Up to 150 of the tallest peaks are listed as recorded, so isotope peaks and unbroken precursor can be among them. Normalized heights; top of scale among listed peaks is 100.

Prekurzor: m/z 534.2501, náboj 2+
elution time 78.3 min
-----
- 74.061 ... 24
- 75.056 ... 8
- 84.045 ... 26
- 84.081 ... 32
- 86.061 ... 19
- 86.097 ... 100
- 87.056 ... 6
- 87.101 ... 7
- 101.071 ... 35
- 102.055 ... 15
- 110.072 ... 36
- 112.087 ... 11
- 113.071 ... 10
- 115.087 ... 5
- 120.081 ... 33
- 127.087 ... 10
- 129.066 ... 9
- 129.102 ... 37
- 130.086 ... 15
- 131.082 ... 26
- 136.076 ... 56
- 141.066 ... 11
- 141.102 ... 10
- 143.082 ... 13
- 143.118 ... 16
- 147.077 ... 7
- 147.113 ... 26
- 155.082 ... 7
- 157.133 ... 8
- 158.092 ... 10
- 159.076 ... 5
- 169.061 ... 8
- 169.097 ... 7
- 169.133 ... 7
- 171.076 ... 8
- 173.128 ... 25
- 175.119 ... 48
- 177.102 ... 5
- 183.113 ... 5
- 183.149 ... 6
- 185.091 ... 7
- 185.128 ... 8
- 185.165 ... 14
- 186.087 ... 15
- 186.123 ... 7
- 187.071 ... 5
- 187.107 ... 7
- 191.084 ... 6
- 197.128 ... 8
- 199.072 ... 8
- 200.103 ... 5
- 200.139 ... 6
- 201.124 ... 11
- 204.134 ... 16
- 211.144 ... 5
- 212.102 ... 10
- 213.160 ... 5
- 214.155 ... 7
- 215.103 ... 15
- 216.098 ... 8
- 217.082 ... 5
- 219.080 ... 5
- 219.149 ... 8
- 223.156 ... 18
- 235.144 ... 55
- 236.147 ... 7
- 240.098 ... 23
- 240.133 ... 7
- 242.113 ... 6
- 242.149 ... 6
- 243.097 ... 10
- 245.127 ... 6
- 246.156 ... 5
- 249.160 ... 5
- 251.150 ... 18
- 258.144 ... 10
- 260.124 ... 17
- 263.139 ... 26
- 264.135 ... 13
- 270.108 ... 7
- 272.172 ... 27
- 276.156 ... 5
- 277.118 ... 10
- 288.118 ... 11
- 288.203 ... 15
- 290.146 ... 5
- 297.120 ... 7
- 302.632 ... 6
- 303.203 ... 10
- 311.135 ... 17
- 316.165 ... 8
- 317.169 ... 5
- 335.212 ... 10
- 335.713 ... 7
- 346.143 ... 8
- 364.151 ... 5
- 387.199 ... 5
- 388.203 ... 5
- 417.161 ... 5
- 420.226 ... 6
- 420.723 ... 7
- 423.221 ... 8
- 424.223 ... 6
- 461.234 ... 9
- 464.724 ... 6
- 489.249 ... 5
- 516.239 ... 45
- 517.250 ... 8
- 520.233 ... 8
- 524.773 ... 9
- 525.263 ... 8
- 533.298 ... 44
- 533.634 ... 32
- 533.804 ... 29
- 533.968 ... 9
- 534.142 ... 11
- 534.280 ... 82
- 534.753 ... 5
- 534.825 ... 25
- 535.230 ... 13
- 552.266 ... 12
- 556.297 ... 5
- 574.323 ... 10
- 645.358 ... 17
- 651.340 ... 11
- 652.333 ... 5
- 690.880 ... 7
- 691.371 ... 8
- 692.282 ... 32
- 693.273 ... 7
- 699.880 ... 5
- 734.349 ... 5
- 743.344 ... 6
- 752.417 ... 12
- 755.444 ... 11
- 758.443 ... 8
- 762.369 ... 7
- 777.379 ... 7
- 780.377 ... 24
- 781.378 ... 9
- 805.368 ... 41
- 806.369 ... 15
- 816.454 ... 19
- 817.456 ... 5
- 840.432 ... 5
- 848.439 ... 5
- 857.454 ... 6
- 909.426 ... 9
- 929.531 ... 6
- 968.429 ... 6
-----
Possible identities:
1. (cam)-TEEVEFEK, moderate
Neutral mass: 1066.486 Da
Annotation: 74.061 -> imm(T); 84.045 -> imm(E-H2O); 84.081 -> imm(K-NH3); 102.055 -> imm(E); 120.081 -> imm(F); 129.102 -> y1-H2O; 130.086 -> y1-NH3; 131.082 -> a1; 147.113 -> y1; 159.076 -> b1; 258.144 -> y2-H2O; 260.124 -> a2; 270.108 -> b2-H2O; 276.156 -> y2; 288.118 -> b2; 417.161 -> b3; 423.221 -> y3; 516.239 -> b4; 552.266 -> y4; 651.340 -> y5; 762.369 -> y6-H2O; 780.377 -> y6; 781.378 -> y6 isotope; 909.426 -> y7

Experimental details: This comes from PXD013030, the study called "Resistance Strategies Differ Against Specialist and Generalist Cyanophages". Conditions of this sample: organism: Synechococcus; treatment: cyanophage infection. Cleavage enzyme: trypsin. Instrument: Q Exactive; fragmentation: HCD.